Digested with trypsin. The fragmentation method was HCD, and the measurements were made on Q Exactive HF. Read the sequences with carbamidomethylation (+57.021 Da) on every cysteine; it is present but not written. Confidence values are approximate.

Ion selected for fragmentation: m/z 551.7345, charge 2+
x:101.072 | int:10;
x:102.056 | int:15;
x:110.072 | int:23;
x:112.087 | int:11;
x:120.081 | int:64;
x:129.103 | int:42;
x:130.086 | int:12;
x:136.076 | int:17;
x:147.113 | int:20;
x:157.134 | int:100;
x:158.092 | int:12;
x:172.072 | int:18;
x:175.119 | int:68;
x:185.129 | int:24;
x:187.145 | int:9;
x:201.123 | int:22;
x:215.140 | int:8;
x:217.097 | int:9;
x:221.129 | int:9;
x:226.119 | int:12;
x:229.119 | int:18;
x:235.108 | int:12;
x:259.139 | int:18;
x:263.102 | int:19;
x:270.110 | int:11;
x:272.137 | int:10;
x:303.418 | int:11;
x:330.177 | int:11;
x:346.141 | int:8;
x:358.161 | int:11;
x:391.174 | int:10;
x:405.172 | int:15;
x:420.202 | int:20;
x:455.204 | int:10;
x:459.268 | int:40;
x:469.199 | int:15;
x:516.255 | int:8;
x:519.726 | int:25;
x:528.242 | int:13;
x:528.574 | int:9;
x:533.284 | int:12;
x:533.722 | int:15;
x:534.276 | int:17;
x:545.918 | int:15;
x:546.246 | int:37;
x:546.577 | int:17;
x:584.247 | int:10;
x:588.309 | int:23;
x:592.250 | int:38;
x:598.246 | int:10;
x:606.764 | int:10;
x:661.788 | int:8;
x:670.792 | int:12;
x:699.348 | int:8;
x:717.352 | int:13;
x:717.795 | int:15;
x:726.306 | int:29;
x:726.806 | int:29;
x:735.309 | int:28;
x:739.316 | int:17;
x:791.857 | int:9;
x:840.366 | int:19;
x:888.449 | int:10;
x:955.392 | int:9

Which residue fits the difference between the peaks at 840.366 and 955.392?
They sit 115.026 apart, and that matches aspartate (D) (residue mass 115.027).

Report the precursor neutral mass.
Subtract 1.00728 from the m/z and multiply the result by 2: 1101.454 Da.

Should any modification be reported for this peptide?
No, none.

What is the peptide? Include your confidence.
{"FDTFGDGMGR": "99%"}

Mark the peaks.
112.087 immonium R-NH3
120.081 immonium F
158.092 y1-NH3
175.119 y1
235.108 a2
263.102 b2
346.141 b3-H2O
420.202 y4
469.199 y9-H2O^2
592.250 y6
739.316 y7
840.366 y8
955.392 y9

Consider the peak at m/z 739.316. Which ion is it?
Ion: y7. m/z: 739.316. Corresponds to the last 7 residues (FGDGMGR), charge 1+.

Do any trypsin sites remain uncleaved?
Missed sites: 0.

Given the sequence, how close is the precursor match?
Error -0.5 ppm vs. calculated m/z 551.7347.